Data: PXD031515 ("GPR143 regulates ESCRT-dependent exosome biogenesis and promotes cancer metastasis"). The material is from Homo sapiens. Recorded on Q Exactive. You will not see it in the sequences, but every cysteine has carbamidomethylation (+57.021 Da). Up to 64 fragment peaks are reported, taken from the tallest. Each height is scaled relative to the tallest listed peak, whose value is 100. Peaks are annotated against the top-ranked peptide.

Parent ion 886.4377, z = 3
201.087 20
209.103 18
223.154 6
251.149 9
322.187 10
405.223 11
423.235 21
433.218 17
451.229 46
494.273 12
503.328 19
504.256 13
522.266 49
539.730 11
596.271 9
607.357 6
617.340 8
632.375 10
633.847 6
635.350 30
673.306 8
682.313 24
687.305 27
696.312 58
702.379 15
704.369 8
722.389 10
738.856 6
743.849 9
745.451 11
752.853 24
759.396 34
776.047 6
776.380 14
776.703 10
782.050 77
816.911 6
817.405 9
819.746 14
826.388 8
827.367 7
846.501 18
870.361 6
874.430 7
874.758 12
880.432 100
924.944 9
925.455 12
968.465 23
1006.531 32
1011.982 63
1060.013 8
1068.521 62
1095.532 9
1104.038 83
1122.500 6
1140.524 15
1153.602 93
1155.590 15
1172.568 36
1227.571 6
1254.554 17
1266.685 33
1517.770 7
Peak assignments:
  880.43 precursor-H2O+++
  1153.60 y9+
  1104.04 y20++
  782.05 y21+++
  1011.98 y18++
  1068.52 y19++
  696.31 b14++
  522.27 b5+
  451.23 b4+
  1172.57 y21++
  759.40 y13++
  1266.69 y10+
  1006.53 y8+
  635.35 b6+
  687.31 b14-H2O++
  752.85 b15++
  968.47 y17++
  423.24 a4+
  201.09 b2+
  503.33 y4+
  209.10 internal HA
  846.50 y7+
  433.22 b4-H2O+
  1254.55 b13+
  702.38 y11++
  1140.52 b11+
  819.75 y22+++
  504.26 b5-H2O+
  494.27 a5+
  925.46 y16++ 13C
  745.45 y6+
  722.39 b7+
  632.38 y5+
  322.19 internal AIH
  743.85 b15-H2O++
  817.41 y14++ 13C
  924.94 y16++
  251.15 internal IH
  1095.53 y20-NH3++
  826.39 b16++
  1060.01 y19-NH3++
  704.37 b7-H2O+
  617.34 b6-H2O+
  607.36 a6+
  816.91 y14++
  1122.50 b11-H2O+
  633.85 y10++
  223.15 internal IH-CO
Putative peptide: EAIHALSSSEDGGHIFCTLESLKR
Match confidence: firm
Runners-up: n/a
Mods: only the fixed ones
Elemental formula: C113H181N33O39S
From protein: Telomere length regulation protein TEL2 homolog (TELO2, Q9Y4R8)
Stretches of unproven order: E1-A2, S9-E10, S21-R24